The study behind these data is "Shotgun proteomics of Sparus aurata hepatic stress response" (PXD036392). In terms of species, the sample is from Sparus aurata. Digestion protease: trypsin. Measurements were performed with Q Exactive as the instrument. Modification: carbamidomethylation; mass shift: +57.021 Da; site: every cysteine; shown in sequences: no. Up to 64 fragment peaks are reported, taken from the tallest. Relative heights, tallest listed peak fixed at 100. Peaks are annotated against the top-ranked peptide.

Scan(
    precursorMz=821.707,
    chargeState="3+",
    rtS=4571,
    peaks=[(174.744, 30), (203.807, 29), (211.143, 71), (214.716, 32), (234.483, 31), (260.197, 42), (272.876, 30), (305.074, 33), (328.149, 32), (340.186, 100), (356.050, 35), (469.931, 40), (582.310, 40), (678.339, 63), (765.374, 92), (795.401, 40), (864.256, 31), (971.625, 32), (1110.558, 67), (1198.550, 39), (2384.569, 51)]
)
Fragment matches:
  678.339 y8
  765.374 y9
  340.186 b3
  582.310 b5
  328.149 internal-PET
Top candidate: LEPLEPETPMETDSESGAASASSK
Estimated probability: 60%
Other possibilities: other (prob. 40%)